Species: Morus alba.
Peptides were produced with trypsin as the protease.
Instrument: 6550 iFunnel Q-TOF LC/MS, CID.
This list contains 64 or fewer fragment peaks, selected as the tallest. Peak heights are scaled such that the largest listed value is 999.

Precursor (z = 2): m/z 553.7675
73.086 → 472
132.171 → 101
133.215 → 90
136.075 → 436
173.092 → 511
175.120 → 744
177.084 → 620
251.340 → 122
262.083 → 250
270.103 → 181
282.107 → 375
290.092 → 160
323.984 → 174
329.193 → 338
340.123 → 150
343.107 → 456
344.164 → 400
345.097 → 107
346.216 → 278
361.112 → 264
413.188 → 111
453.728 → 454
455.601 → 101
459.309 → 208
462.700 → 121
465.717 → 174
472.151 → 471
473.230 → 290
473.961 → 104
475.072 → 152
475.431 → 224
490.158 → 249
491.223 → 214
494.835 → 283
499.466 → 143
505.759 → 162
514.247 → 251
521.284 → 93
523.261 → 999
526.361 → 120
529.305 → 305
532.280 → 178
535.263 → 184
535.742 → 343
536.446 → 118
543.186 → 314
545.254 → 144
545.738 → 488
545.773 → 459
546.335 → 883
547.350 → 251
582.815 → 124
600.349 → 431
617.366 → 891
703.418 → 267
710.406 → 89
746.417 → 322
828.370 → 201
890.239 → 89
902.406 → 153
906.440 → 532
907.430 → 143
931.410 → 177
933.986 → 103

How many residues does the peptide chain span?
It contains 9 residues.

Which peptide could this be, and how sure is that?
* EAC[+57.0215]EASLK[+43.0058]R	probable

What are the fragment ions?
175.120 -> y1 | 346.216 -> y2 | 459.309 -> y3 | 546.335 -> y4 | 617.366 -> y5 | 746.417 -> y6 | 906.440 -> y7 | 453.728 -> y7²⁺ | 361.112 -> b3 | 490.158 -> b4 | 329.193 -> y2-NH3 | 529.305 -> y4-NH3 | 600.349 -> y5-NH3 | 343.107 -> b3-H2O | 472.151 -> b4-H2O | 543.186 -> b5-H2O | 173.092 -> a2 | 545.254 -> parent-NH3²⁺

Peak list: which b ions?
b3 and b4.